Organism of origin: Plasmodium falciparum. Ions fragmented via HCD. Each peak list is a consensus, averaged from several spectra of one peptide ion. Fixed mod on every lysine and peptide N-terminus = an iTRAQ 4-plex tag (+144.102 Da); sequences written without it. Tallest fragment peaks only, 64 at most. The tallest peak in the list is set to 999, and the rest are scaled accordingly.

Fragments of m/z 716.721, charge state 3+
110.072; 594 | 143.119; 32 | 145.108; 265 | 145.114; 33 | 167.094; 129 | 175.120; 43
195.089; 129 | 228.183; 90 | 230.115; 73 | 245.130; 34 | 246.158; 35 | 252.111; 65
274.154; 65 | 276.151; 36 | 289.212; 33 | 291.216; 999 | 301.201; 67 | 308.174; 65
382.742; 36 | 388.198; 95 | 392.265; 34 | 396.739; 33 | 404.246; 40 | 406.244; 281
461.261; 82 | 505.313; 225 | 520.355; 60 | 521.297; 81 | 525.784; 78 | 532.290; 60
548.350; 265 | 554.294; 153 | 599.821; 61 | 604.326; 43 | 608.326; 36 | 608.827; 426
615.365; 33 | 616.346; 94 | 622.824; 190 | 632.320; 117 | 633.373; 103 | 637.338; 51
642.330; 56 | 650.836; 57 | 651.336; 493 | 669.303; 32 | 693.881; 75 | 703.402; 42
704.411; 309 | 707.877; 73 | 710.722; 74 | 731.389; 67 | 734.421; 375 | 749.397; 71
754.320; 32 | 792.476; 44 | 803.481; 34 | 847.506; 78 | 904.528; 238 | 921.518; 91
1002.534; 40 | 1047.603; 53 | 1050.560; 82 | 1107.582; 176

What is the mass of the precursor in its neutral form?
The calculation (m/z − 1.00728) × 3 returns 2147.141 Da.

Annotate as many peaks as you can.
291.216 is y1+ +K | 406.244 is y2+ +D | 505.313 is y3+ +V | 633.373 is y4+ +Q | 734.421 is y5+ +T | 847.506 is y6+ +I | 904.528 is y7+ +G | 521.297 is y8++ +H | 276.151 is b1+ +M | 548.350 is b2+ +K | 792.476 is b4+ +PF | 396.739 is b4++ | 921.518 is b5+ +E | 461.261 is b5++ | 1050.560 is b6+ +E | 525.784 is b6++ | 1107.582 is b7+ +G | 554.294 is b7++ | 622.824 is b8++ +H | 651.336 is b9++ +G | 707.877 is b10++ +I | 615.365 is y4-H2O+ | 616.346 is y4-NH3+ | 642.330 is b9-H2O++ | 749.397 is b11-H2O++ | 520.355 is a2+ | 710.722 is precursor-H2O+++ | 167.094 is int(GH-CO) | 195.089 is int(GH) | 230.115 is int(TQ) | 245.130 is int(PF) | 252.111 is int(GHG) | 308.174 is int(HGI) | 110.072 is imm(H) | 145.108 is whole tag

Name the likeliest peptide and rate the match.
MKPFEEGHGITQVDK 0.99

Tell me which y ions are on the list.
y1, y2, y3, y4, y5, y6, y7 and y8.

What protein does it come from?
Aminopeptidase N (M1AAP, O96935), residues 145 to 159.

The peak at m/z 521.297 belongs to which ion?
The ion observed at m/z 521.297 is y8++. It represents the last 8 residues (HGITQVDK), charge 2+.